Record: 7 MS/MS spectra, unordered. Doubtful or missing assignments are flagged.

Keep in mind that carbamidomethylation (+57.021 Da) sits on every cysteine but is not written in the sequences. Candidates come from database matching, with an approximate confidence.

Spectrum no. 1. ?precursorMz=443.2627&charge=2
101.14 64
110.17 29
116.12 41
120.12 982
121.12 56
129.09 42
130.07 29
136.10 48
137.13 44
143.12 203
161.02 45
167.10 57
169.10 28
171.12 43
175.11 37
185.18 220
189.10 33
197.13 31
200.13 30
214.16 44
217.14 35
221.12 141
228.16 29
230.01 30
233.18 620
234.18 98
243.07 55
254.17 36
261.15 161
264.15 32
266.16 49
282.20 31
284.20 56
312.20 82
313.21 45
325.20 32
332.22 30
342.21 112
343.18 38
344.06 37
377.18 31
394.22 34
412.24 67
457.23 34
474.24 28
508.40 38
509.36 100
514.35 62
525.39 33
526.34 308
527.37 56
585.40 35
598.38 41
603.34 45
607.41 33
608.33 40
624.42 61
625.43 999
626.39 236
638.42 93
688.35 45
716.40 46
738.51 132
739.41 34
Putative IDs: {"FIVNQVR[+10.0083]": "firm, 99%"}
Elemental formula: C34[13C]6H66N8[15N]4O10
Theoretical neutral mass: 884.5108 Da
Explained intensity: 49%
Bonds covered: 6 of 6
Stretches of unproven order: none
Annotated peaks:
101.14 64 none
110.17 29 none
116.12 41 none
120.12 982 none
121.12 56 none
129.09 42 none
130.07 29 none
136.10 48 none
137.13 44 none
143.12 203 none
161.02 45 none
167.10 57 none
169.10 28 none
171.12 43 none
175.11 37 none
185.18 220 y1
189.10 33 none
197.13 31 none
200.13 30 none
214.16 44 none
217.14 35 none
221.12 141 none
228.16 29 none
230.01 30 none
233.18 620 a2
234.18 98 none
243.07 55 none
254.17 36 none
261.15 161 b2
264.15 32 none
266.16 49 none
282.20 31 none
284.20 56 y2
312.20 82 none
313.21 45 none
325.20 32 none
332.22 30 a3
342.21 112 b3-H2O
343.18 38 none
344.06 37 none
377.18 31 none
394.22 34 none
412.24 67 y3
457.23 34 none
474.24 28 b4
508.40 38 none
509.36 100 y4-NH3
514.35 62 none
525.39 33 none
526.34 308 y4
527.37 56 y4 M+1
585.40 35 b5-NH3
598.38 41 none
603.34 45 none
607.41 33 none
608.33 40 none
624.42 61 none
625.43 999 y5
626.39 236 y5 M+1
638.42 93 none
688.35 45 none
716.40 46 none
738.51 132 y6
739.41 34 y6 M+1

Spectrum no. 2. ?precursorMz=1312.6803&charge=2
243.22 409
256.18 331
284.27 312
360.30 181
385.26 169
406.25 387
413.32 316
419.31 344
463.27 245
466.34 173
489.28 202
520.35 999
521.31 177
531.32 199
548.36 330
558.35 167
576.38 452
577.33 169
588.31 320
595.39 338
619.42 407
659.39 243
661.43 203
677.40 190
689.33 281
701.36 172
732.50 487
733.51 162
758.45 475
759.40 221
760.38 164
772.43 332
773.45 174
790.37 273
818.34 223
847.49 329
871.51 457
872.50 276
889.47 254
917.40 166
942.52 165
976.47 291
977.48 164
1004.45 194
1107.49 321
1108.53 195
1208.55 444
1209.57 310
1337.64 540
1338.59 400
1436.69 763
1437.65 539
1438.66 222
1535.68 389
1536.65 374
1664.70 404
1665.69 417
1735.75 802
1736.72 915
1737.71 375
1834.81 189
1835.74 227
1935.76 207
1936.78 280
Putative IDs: {"GILEYLTVAEVVETMEDLVTYTK[+8.0142]": "firm, 99%"}
Elemental formula: C112[13C]6H190N22[15N]2O40S
Theoretical neutral mass: 2623.3434 Da
Explained intensity: 76%
Bonds covered: 18 of 22
Stretches of unproven order: G1-L3, Y21-K23
Annotated peaks:
243.22 409 none
256.18 331 y2 or a3
284.27 312 b3
360.30 181 none
385.26 169 a4
406.25 387 none
413.32 316 b4
419.31 344 y3
463.27 245 none
466.34 173 none
489.28 202 none
520.35 999 y4
521.31 177 y4 M+1
531.32 199 none
548.36 330 a5
558.35 167 b5-H2O
576.38 452 b5
577.33 169 b5 M+1
588.31 320 none
595.39 338 none
619.42 407 y5
659.39 243 none
661.43 203 a6
677.40 190 none
689.33 281 b6
701.36 172 none
732.50 487 y6
733.51 162 y6 M+1
758.45 475 none
759.40 221 none
760.38 164 none
772.43 332 b7-H2O
773.45 174 b7-H2O M+1
790.37 273 b7
818.34 223 none
847.49 329 y7
871.51 457 b8-H2O
872.50 276 b8-H2O M+1
889.47 254 b8
917.40 166 none
942.52 165 b9-H2O
976.47 291 y8
977.48 164 y8 M+1
1004.45 194 none
1107.49 321 y9
1108.53 195 y9 M+1
1208.55 444 y10
1209.57 310 y10 M+1
1337.64 540 y11
1338.59 400 y11 M+1
1436.69 763 y12
1437.65 539 y12 M+1
1438.66 222 none
1535.68 389 y13
1536.65 374 y13 M+1
1664.70 404 y14
1665.69 417 y14 M+1
1735.75 802 y15
1736.72 915 y15 M+1
1737.71 375 none
1834.81 189 y16
1835.74 227 y16 M+1
1935.76 207 y17
1936.78 280 y17 M+1

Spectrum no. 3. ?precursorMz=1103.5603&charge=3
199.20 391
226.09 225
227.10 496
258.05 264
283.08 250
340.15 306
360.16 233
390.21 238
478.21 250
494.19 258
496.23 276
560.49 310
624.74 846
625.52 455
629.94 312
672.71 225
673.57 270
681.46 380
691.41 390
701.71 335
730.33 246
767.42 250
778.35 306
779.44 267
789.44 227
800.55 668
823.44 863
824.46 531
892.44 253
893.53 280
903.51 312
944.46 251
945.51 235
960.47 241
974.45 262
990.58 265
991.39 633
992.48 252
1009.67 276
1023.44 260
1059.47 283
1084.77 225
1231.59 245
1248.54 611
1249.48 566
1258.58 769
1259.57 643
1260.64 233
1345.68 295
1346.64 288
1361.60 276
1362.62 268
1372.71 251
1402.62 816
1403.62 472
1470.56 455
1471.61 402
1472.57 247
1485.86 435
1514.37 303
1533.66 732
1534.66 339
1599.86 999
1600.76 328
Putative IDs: unidentified

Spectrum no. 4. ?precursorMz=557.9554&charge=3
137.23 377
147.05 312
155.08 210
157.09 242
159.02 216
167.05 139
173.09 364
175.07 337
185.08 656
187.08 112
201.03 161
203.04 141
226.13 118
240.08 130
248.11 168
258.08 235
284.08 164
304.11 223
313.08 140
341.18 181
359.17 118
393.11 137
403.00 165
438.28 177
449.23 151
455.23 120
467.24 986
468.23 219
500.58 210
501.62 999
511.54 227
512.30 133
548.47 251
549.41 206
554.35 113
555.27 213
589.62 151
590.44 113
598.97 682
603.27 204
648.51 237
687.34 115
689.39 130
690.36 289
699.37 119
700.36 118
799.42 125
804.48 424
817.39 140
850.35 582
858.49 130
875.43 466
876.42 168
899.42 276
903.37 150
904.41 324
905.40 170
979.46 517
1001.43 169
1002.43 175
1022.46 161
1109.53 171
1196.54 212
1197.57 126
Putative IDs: {"SSTTVSSFANSK[+8.0142]PGSAK[+8.0142]": "firm, 99%"}
Elemental formula: C57[13C]12H114N16[15N]4O27
Theoretical neutral mass: 1670.8446 Da
Explained intensity: 49%
Bonds covered: 13 of 16
Stretches of unproven order: S11-K12, P13-G14
Annotated peaks:
137.23 377 none
147.05 312 a2
155.08 210 y1
157.09 242 y3++ or b2-H2O
159.02 216 none
167.05 139 none
173.09 364 none
175.07 337 b2
185.08 656 none
187.08 112 none
201.03 161 none
203.04 141 none
226.13 118 y2
240.08 130 none
248.11 168 a3
258.08 235 b3-H2O
284.08 164 none
304.11 223 none
313.08 140 y3
341.18 181 none
359.17 118 b4-H2O
393.11 137 none
403.00 165 y8++
438.28 177 y9++
449.23 151 y5-H2O
455.23 120 none
467.24 986 y5
468.23 219 y5 M+1
500.58 210 none
501.62 999 none
511.54 227 none
512.30 133 none
548.47 251 none
549.41 206 none
554.35 113 none
555.27 213 y11++
589.62 151 none
590.44 113 none
598.97 682 y12++
603.27 204 y6 or b12++
648.51 237 y13++
687.34 115 none
689.39 130 none
690.36 289 y7
699.37 119 y14++
700.36 118 none
799.42 125 none
804.48 424 y8
817.39 140 none
850.35 582 b9-H2O
858.49 130 none
875.43 466 y9
876.42 168 y9 M+1
899.42 276 none
903.37 150 none
904.41 324 none
905.40 170 none
979.46 517 none
1001.43 169 none
1002.43 175 none
1022.46 161 y10
1109.53 171 y11
1196.54 212 y12
1197.57 126 y12 M+1

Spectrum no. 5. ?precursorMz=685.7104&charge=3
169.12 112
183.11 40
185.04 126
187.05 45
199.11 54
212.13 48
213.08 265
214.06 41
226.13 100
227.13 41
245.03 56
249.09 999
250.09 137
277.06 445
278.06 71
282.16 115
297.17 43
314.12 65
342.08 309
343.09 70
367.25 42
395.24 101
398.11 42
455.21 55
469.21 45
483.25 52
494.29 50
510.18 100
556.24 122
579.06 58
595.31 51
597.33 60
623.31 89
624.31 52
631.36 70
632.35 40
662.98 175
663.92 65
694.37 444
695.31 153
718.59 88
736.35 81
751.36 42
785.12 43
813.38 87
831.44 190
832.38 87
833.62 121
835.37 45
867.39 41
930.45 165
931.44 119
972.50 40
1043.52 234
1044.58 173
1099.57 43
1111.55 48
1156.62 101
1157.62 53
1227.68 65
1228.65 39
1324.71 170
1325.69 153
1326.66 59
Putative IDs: {"YILPDEPAIIVHPNWAAK[+8.0142]": "firm, 99%"}
Elemental formula: C92[13C]6H147N21[15N]2O25
Theoretical neutral mass: 2054.1080 Da
Explained intensity: 62%
Bonds covered: 14 of 17
Stretches of unproven order: Y1-I2, D5-E6, A17-K18
Annotated peaks:
169.12 112 none
183.11 40 none
185.04 126 none
187.05 45 none
199.11 54 none
212.13 48 none
213.08 265 none
214.06 41 none
226.13 100 y2
227.13 41 none
245.03 56 none
249.09 999 a2
250.09 137 none
277.06 445 b2
278.06 71 none
282.16 115 none
297.17 43 y3
314.12 65 none
342.08 309 none
343.09 70 none
367.25 42 none
395.24 101 none
398.11 42 none
455.21 55 none
469.21 45 b4-H2O
483.25 52 y4
494.29 50 none
510.18 100 none
556.24 122 y15+++
579.06 58 y10++
595.31 51 none
597.33 60 y5
623.31 89 none
624.31 52 none
631.36 70 none
632.35 40 none
662.98 175 y12++
663.92 65 none
694.37 444 y6
695.31 153 y6 M+1
718.59 88 y13-H2O++
736.35 81 none
751.36 42 none
785.12 43 y14++
813.38 87 y7-H2O
831.44 190 y7
832.38 87 y7 M+1
833.62 121 y15++
835.37 45 none
867.39 41 none
930.45 165 y8
931.44 119 y8 M+1
972.50 40 none
1043.52 234 y9
1044.58 173 y9 M+1
1099.57 43 none
1111.55 48 none
1156.62 101 y10
1157.62 53 y10 M+1
1227.68 65 y11
1228.65 39 y11 M+1
1324.71 170 y12
1325.69 153 y12 M+1
1326.66 59 none

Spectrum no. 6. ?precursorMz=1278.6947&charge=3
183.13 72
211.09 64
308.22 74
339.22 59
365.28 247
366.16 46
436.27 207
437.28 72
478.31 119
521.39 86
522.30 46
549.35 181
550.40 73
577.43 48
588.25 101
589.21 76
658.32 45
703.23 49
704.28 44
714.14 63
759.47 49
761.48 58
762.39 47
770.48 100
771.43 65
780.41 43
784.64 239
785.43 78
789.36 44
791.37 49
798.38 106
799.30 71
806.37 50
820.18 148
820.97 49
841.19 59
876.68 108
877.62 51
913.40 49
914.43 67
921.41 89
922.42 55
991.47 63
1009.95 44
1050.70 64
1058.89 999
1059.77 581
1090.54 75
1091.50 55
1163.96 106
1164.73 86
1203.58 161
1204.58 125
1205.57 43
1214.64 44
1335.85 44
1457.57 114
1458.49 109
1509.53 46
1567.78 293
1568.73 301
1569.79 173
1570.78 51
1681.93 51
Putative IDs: none found

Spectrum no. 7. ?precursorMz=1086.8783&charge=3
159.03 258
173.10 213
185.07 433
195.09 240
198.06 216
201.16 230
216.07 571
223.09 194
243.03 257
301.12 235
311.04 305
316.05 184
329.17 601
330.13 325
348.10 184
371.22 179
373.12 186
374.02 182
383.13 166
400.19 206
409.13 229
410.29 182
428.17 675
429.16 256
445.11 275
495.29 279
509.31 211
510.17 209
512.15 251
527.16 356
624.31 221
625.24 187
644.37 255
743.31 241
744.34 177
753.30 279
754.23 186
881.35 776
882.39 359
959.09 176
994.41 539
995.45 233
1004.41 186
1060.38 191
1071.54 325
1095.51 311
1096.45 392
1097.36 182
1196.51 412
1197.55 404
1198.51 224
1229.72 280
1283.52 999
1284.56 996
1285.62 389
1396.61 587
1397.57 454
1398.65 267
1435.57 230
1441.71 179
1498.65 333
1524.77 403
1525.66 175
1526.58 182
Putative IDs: {"NTLVVSFVDLEQFNQQLSTTIQEEFYR[+10.0083]": "firm, 99%"}
Elemental formula: C140[13C]6H222N32[15N]4O48
Theoretical neutral mass: 3257.6120 Da
Explained intensity: 58%
Bonds covered: 16 of 26
Stretches of unproven order: N1-T2, S6-Q15
Annotated peaks:
159.03 258 none
173.10 213 none
185.07 433 y1
195.09 240 none
198.06 216 b2-H2O
201.16 230 none
216.07 571 b2
223.09 194 none
243.03 257 none
301.12 235 a3
311.04 305 none
316.05 184 none
329.17 601 b3
330.13 325 none
348.10 184 y2
371.22 179 none
373.12 186 none
374.02 182 none
383.13 166 none
400.19 206 a4
409.13 229 none
410.29 182 none
428.17 675 b4
429.16 256 b4 M+1
445.11 275 none
495.29 279 y3
509.31 211 b5-H2O
510.17 209 none
512.15 251 none
527.16 356 b5
624.31 221 y4
625.24 187 none
644.37 255 none
743.31 241 b7-H2O
744.34 177 none
753.30 279 y5
754.23 186 none
881.35 776 y6
882.39 359 y6 M+1
959.09 176 none
994.41 539 y7
995.45 233 y7 M+1
1004.41 186 none
1060.38 191 none
1071.54 325 b10-NH3
1095.51 311 y8
1096.45 392 none
1097.36 182 none
1196.51 412 y9
1197.55 404 none
1198.51 224 none
1229.72 280 none
1283.52 999 y10
1284.56 996 y10 M+1
1285.62 389 none
1396.61 587 y11
1397.57 454 y11 M+1
1398.65 267 none
1435.57 230 none
1441.71 179 none
1498.65 333 none
1524.77 403 y12
1525.66 175 y12 M+1
1526.58 182 none

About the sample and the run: Material from Homo sapiens was analysed. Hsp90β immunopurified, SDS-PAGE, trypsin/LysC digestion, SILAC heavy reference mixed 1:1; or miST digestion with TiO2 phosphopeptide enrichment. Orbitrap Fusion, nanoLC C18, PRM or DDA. Which instrument? Orbitrap Fusion. Low-resolution MS/MS; allow 0.5 m/z on fragment masses.